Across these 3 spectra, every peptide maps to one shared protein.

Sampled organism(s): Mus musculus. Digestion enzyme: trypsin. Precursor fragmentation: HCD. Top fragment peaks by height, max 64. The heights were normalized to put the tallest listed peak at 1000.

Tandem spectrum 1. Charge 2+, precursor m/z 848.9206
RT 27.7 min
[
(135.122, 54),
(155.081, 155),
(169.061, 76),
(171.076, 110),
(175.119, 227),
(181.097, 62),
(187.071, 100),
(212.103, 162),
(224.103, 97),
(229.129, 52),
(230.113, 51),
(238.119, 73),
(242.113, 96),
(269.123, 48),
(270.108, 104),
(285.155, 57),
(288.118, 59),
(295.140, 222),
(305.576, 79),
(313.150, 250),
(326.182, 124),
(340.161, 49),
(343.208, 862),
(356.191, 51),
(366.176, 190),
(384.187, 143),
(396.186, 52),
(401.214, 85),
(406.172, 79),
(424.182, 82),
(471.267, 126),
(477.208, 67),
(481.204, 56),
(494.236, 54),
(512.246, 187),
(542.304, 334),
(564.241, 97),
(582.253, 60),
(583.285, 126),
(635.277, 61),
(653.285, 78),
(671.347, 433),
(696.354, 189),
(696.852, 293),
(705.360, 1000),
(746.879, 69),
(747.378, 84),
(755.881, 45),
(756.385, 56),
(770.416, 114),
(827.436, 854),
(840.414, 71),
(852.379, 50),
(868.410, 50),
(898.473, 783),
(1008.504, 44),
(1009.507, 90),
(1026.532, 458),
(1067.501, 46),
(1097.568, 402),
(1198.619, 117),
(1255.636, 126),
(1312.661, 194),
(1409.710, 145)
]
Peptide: EGTPGGTAQAGVEAQPAR - 99%
Annotated peaks:
[
(135.122, 54) <none>,
(155.081, 155) <PG internal>,
(169.061, 76) <b2-H2O>,
(171.076, 110) <none>,
(175.119, 227) <y1>,
(181.097, 62) <none>,
(187.071, 100) <b2>,
(212.103, 162) <PGG internal>,
(224.103, 97) <none>,
(229.129, 52) <y2-NH3>,
(230.113, 51) <GTA internal>,
(238.119, 73) <none>,
(242.113, 96) <none>,
(269.123, 48) <none>,
(270.108, 104) <b3-H2O>,
(285.155, 57) <none>,
(288.118, 59) <b3>,
(295.140, 222) <none>,
(305.576, 79) <none>,
(313.150, 250) <GTPG internal>,
(326.182, 124) <y3-NH3>,
(340.161, 49) <none>,
(343.208, 862) <y3>,
(356.191, 51) <QAGV internal>,
(366.176, 190) <none>,
(384.187, 143) <PGGTA internal>,
(396.186, 52) <none>,
(401.214, 85) <none>,
(406.172, 79) <none>,
(424.182, 82) <b5-H2O>,
(471.267, 126) <y4>,
(477.208, 67) <none>,
(481.204, 56) <b6-H2O>,
(494.236, 54) <none>,
(512.246, 187) <PGGTAQ internal>,
(542.304, 334) <y5>,
(564.241, 97) <none>,
(582.253, 60) <b7-H2O>,
(583.285, 126) <none>,
(635.277, 61) <none>,
(653.285, 78) <b8-H2O>,
(671.347, 433) <y6>,
(696.354, 189) <y15-H2O^2>,
(696.852, 293) <y15-NH3^2>,
(705.360, 1000) <y15^2>,
(746.879, 69) <y16-H2O^2>,
(747.378, 84) <y16-H2O^2 13C>,
(755.881, 45) <y16^2>,
(756.385, 56) <y16^2 13C>,
(770.416, 114) <y7>,
(827.436, 854) <y8>,
(840.414, 71) <none>,
(852.379, 50) <b10-H2O>,
(868.410, 50) <none>,
(898.473, 783) <y9>,
(1008.504, 44) <none>,
(1009.507, 90) <y10-NH3>,
(1026.532, 458) <y10>,
(1067.501, 46) <none>,
(1097.568, 402) <y11>,
(1198.619, 117) <y12>,
(1255.636, 126) <y13>,
(1312.661, 194) <y14>,
(1409.710, 145) <y15>
]

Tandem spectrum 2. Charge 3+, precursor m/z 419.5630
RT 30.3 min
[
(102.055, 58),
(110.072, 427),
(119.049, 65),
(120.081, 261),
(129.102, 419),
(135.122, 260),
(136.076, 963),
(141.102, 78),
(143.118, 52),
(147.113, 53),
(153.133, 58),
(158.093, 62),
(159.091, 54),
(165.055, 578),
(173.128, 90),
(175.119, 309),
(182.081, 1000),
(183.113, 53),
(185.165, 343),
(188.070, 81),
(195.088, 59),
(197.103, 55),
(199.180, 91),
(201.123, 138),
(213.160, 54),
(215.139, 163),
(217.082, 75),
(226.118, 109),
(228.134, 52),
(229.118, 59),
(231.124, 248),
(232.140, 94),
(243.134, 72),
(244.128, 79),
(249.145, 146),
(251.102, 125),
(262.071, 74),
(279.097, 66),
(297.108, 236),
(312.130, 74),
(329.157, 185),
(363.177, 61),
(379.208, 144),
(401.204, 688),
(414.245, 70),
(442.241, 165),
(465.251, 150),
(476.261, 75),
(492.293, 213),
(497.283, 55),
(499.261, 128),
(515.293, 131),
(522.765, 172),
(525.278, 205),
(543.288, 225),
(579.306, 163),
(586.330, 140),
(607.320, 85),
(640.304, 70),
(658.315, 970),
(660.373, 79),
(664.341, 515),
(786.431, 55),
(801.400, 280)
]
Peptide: VLDKHGDIFGR - 99%
Annotated peaks:
[
(102.055, 58) <none>,
(110.072, 427) <imm. H>,
(119.049, 65) <none>,
(120.081, 261) <imm. F>,
(129.102, 419) <none>,
(135.122, 260) <none>,
(136.076, 963) <none>,
(141.102, 78) <none>,
(143.118, 52) <none>,
(147.113, 53) <none>,
(153.133, 58) <none>,
(158.093, 62) <y1-NH3>,
(159.091, 54) <none>,
(165.055, 578) <none>,
(173.128, 90) <none>,
(175.119, 309) <y1>,
(182.081, 1000) <none>,
(183.113, 53) <none>,
(185.165, 343) <a2>,
(188.070, 81) <none>,
(195.088, 59) <none>,
(197.103, 55) <none>,
(199.180, 91) <none>,
(201.123, 138) <none>,
(213.160, 54) <b2>,
(215.139, 163) <none>,
(217.082, 75) <none>,
(226.118, 109) <none>,
(228.134, 52) <none>,
(229.118, 59) <none>,
(231.124, 248) <none>,
(232.140, 94) <y2>,
(243.134, 72) <none>,
(244.128, 79) <none>,
(249.145, 146) <none>,
(251.102, 125) <none>,
(262.071, 74) <none>,
(279.097, 66) <none>,
(297.108, 236) <none>,
(312.130, 74) <none>,
(329.157, 185) <none>,
(363.177, 61) <none>,
(379.208, 144) <y3>,
(401.204, 688) <y7^2>,
(414.245, 70) <none>,
(442.241, 165) <none>,
(465.251, 150) <y8^2>,
(476.261, 75) <none>,
(492.293, 213) <y4>,
(497.283, 55) <none>,
(499.261, 128) <none>,
(515.293, 131) <none>,
(522.765, 172) <y9^2>,
(525.278, 205) <none>,
(543.288, 225) <none>,
(579.306, 163) <y10^2>,
(586.330, 140) <none>,
(607.320, 85) <y5>,
(640.304, 70) <none>,
(658.315, 970) <none>,
(660.373, 79) <none>,
(664.341, 515) <y6>,
(786.431, 55) <none>,
(801.400, 280) <y7>
]

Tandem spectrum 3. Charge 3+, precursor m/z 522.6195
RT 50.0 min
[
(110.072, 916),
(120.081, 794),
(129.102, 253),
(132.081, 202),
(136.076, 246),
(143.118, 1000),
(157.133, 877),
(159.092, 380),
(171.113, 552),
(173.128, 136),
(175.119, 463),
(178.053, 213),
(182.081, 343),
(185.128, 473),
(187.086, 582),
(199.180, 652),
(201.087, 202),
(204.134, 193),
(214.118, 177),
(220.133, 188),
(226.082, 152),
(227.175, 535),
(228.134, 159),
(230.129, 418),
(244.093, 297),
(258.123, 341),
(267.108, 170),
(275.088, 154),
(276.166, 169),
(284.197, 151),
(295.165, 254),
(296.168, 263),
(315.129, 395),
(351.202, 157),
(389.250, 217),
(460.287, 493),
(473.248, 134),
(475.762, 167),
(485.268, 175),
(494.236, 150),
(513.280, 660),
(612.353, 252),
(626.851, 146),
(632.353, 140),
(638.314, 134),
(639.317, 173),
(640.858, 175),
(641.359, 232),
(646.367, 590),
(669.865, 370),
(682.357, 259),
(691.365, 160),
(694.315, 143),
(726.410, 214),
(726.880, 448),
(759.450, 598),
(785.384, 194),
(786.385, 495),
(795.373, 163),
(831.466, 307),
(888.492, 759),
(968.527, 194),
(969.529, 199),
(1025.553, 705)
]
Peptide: LAENIHELWALTR - 99%
Annotated peaks:
[
(110.072, 916) <imm. H>,
(120.081, 794) <none>,
(129.102, 253) <none>,
(132.081, 202) <none>,
(136.076, 246) <none>,
(143.118, 1000) <none>,
(157.133, 877) <a2>,
(159.092, 380) <imm. W>,
(171.113, 552) <none>,
(173.128, 136) <none>,
(175.119, 463) <y1>,
(178.053, 213) <none>,
(182.081, 343) <none>,
(185.128, 473) <b2>,
(187.086, 582) <none>,
(199.180, 652) <none>,
(201.087, 202) <none>,
(204.134, 193) <none>,
(214.118, 177) <none>,
(220.133, 188) <none>,
(226.082, 152) <none>,
(227.175, 535) <none>,
(228.134, 159) <none>,
(230.129, 418) <none>,
(244.093, 297) <none>,
(258.123, 341) <none>,
(267.108, 170) <none>,
(275.088, 154) <none>,
(276.166, 169) <y2>,
(284.197, 151) <none>,
(295.165, 254) <none>,
(296.168, 263) <none>,
(315.129, 395) <AEN internal>,
(351.202, 157) <none>,
(389.250, 217) <y3>,
(460.287, 493) <y4>,
(473.248, 134) <none>,
(475.762, 167) <none>,
(485.268, 175) <none>,
(494.236, 150) <ENIH internal>,
(513.280, 660) <y8^2>,
(612.353, 252) <none>,
(626.851, 146) <none>,
(632.353, 140) <none>,
(638.314, 134) <none>,
(639.317, 173) <none>,
(640.858, 175) <none>,
(641.359, 232) <none>,
(646.367, 590) <y5>,
(669.865, 370) <none>,
(682.357, 259) <y11-H2O^2>,
(691.365, 160) <y11^2>,
(694.315, 143) <none>,
(726.410, 214) <none>,
(726.880, 448) <y12^2>,
(759.450, 598) <y6>,
(785.384, 194) <none>,
(786.385, 495) <none>,
(795.373, 163) <none>,
(831.466, 307) <none>,
(888.492, 759) <y7>,
(968.527, 194) <none>,
(969.529, 199) <none>,
(1025.553, 705) <y8>
]

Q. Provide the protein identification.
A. Ryanodine receptor 1 (Ryr1, E9PZQ0).